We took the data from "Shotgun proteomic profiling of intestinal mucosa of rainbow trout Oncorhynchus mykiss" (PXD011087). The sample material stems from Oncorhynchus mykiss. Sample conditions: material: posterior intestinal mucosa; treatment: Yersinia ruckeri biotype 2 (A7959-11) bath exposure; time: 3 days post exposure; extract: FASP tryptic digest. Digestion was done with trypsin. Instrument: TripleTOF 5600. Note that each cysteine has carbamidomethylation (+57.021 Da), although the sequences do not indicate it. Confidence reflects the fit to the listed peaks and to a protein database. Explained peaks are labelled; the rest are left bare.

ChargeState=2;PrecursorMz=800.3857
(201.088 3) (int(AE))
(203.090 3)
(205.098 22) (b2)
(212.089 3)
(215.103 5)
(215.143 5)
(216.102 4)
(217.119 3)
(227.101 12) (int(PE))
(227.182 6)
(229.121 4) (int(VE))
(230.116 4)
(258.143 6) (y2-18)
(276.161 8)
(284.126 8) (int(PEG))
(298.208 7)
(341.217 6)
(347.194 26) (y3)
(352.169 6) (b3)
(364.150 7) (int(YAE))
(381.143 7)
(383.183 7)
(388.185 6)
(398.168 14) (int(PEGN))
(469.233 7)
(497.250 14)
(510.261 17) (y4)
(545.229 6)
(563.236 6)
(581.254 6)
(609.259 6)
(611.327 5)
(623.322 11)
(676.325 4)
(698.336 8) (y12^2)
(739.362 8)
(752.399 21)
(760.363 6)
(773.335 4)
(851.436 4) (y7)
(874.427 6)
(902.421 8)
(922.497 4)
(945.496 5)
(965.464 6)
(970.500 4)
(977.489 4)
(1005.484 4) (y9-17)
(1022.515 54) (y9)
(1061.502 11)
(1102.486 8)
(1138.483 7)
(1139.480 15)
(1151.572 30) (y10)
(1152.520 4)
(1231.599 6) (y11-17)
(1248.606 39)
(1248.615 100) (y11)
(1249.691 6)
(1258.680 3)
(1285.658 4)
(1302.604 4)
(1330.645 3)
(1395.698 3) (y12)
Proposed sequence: FGFPEGNVELYAEK
Chance of being right: 99%
PTMs: none
Formula: C75H106N16O23
Mass error: -3.0 ppm
Explained intensity: 51%
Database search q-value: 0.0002
Precursor neutral mass: 1598.757 Da
Residues whose order the peaks leave open: F1-G2, G6-N7, V8-L10, A12-K14